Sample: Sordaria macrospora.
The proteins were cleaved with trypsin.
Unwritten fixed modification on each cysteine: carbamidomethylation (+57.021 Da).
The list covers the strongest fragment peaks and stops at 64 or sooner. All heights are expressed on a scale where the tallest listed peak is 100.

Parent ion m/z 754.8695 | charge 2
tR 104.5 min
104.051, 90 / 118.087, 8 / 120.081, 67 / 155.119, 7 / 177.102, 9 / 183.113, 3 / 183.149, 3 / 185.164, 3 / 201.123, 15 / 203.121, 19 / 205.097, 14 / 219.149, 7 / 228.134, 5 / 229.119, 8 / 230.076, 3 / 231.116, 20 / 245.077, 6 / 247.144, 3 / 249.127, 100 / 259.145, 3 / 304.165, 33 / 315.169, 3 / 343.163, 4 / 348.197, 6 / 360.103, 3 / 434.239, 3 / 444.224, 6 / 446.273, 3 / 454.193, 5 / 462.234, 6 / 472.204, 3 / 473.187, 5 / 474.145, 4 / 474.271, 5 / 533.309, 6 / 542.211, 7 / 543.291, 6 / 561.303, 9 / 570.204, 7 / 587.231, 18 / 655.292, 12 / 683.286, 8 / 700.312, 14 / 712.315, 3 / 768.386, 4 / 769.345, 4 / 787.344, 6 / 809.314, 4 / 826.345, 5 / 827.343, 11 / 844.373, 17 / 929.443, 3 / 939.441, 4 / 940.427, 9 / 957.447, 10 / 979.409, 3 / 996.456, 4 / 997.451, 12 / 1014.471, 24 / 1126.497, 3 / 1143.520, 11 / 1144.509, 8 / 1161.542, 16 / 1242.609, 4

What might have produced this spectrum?
LDEDNLSGIGFVMV
Certainty: confident, 99%

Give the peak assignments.
104.051	M immonium
118.087	y1+
120.081	F immonium
177.102	int GF-CO
201.123	a2+
205.097	int GF
219.149	int FV-CO
228.134	int NL
229.119	b2+
230.076	int DN
231.116	y2-H2O+
245.077	int DE
247.144	int FV
249.127	y2+
304.165	int GFV
315.169	int NLS
343.163	int DNL
348.197	y3+
360.103	int DED
472.204	int EDNL
473.187	b4+
474.145	int DEDN
570.204	b5-NH3+
587.231	b5+
683.286	b6-NH3+
700.312	b6+
769.345	b7-H2O+
787.344	b7+
826.345	b8-H2O+
827.343	b8-NH3+
844.373	b8+
939.441	b9-H2O+
940.427	b9-NH3+
957.447	b9+
996.456	b10-H2O+
997.451	b10-NH3+
1014.471	b10+
1143.520	b11-H2O+
1144.509	b11-NH3+
1161.542	b11+
1242.609	b12-H2O+